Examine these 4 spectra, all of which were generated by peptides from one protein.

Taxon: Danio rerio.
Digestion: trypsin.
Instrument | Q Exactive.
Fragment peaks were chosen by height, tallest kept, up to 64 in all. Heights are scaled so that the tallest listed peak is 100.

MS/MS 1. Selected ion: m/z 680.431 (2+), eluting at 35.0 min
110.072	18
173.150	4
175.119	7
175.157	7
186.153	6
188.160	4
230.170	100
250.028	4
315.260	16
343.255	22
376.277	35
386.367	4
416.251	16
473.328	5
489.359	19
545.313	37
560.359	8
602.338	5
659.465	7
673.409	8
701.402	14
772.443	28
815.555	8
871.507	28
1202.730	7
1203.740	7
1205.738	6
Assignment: (+229.16)-LSDGVAVIK(+229.16) (prob. 99%)
Identified fragments:
110.072	18 (none)
173.150	4 (none)
175.119	7 (none)
175.157	7 (none)
186.153	6 (none)
188.160	4 (none)
230.170	100 (tag ion)
250.028	4 (none)
315.260	16 (a1)
343.255	22 (b1)
376.277	35 (y1)
386.367	4 (none)
416.251	16 (none)
473.328	5 (none)
489.359	19 (y2)
545.313	37 (b3)
560.359	8 (none)
602.338	5 (b4)
659.465	7 (y4)
673.409	8 (a5)
701.402	14 (b5)
772.443	28 (b6)
815.555	8 (y6)
871.507	28 (b7)
1202.730	7 (none)
1203.740	7 (none)
1205.738	6 (none)

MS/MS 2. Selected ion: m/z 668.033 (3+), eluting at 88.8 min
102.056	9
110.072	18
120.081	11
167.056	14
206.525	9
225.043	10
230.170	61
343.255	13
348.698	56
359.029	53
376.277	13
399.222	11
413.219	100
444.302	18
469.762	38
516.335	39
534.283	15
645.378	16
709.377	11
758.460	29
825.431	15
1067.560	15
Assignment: (+229.16)-TLHDELEIIEGM(+15.99)K(+229.16) (prob. 98%)
Identified fragments:
102.056	9 (Imm-E)
110.072	18 (Imm-H)
120.081	11 (none)
167.056	14 (none)
206.525	9 (none)
225.043	10 (none)
230.170	61 (tag ion)
343.255	13 (none)
348.698	56 (b4++)
359.029	53 (none)
376.277	13 (y1)
399.222	11 (none)
413.219	100 (b5++)
444.302	18 (b2)
469.762	38 (b6++)
516.335	39 (y3-CH4SO)
534.283	15 (b7++)
645.378	16 (y4-CH4SO)
709.377	11 (y4)
758.460	29 (y5-CH4SO)
825.431	15 (b5)
1067.560	15 (b7)

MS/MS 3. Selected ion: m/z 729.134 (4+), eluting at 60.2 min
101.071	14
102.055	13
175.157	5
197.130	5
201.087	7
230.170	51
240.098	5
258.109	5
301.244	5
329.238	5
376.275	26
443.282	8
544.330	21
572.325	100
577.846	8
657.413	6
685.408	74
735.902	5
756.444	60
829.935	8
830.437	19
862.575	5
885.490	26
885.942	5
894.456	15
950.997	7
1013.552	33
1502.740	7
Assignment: (+229.16)-VNEIAEQLESTNSDYEK(+229.16)EK(+229.16) (prob. 99%)
Identified fragments:
101.071	14 (Imm-Q)
102.055	13 (Imm-E)
175.157	5 (none)
197.130	5 (none)
201.087	7 (internal AE)
230.170	51 (tag ion)
240.098	5 (internal EQ-H2O)
258.109	5 (internal EQ)
301.244	5 (a1)
329.238	5 (b1)
376.275	26 (y1)
443.282	8 (b2)
544.330	21 (a3)
572.325	100 (b3)
577.846	8 (y5++)
657.413	6 (a4)
685.408	74 (b4)
735.902	5 (y8++)
756.444	60 (b5)
829.935	8 (y10++)
830.437	19 (none)
862.575	5 (y3)
885.490	26 (b6)
885.942	5 (y11-NH3++)
894.456	15 (y11++)
950.997	7 (y12++)
1013.552	33 (b7)
1502.740	7 (none)

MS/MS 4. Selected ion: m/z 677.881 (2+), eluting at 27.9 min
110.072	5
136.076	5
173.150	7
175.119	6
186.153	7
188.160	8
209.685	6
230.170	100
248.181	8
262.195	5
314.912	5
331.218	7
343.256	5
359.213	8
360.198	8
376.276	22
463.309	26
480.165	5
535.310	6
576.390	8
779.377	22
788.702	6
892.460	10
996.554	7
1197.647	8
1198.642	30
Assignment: (+229.16)-EGFDTISK(+229.16) (prob. 98%)
Identified fragments:
110.072	5 (none)
136.076	5 (none)
173.150	7 (none)
175.119	6 (none)
186.153	7 (none)
188.160	8 (none)
209.685	6 (none)
230.170	100 (tag ion)
248.181	8 (none)
262.195	5 (none)
314.912	5 (none)
331.218	7 (a1)
343.256	5 (none)
359.213	8 (b1)
360.198	8 (none)
376.276	22 (y1)
463.309	26 (y2)
480.165	5 (none)
535.310	6 (a3)
576.390	8 (y3)
779.377	22 (b5)
788.702	6 (none)
892.460	10 (b6)
996.554	7 (y7)
1197.647	8 (none)
1198.642	30 (none)

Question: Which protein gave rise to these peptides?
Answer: 60 kDa heat shock protein, mitochondrial (hspd1, Q803B0).

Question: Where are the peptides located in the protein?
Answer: EGFDTISK (126-133), TLHDELEIIEGMK (206-218), VNEIAEQLESTNSDYEKEK (371-389), LSDGVAVIK (397-405).

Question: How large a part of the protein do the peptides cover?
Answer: The sequence coverage is 49 of 575 residues, equal to 9%.